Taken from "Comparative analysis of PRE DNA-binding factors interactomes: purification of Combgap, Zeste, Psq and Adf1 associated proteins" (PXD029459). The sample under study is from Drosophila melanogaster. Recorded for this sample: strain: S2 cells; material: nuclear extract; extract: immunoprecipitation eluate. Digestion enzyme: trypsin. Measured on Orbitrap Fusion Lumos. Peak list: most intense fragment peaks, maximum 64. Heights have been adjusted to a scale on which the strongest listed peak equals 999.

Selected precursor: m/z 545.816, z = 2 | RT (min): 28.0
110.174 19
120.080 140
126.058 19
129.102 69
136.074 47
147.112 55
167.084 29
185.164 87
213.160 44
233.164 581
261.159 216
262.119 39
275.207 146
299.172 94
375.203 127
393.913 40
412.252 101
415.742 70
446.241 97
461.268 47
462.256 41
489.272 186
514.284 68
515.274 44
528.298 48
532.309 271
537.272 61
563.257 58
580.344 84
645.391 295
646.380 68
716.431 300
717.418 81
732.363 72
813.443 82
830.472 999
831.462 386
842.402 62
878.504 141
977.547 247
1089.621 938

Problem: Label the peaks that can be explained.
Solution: 830.472 y8, 233.164 a2, 716.431 y7, 645.391 y6, 532.309 y5, 977.547 y9, 261.159 b2, 489.272 y9(2+), 275.207 y2, 120.080 imm. F, 375.203 b3, 446.241 b4, 299.172 int NAL, 813.443 y8-17, 415.742 y8(2+), 129.102 y1-18, 147.112 y1, 461.268 y4, 515.274 y5-17, 262.119 int FN

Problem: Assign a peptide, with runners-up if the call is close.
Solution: LFNALAADKK
Confidence: 99%

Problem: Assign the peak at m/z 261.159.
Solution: At m/z 261.159 the ion is b2, which denotes the first 2 residues (LF), charge 1+.

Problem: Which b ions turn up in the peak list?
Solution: b2, b3 and b4.

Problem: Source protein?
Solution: Signal peptidase complex subunit 2 (Spase25, Q9VYY2), residues 182 to 191 (other genes whose proteins hold it: 1).

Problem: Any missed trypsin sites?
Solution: Missed cleavages: 1; C-terminal to K9.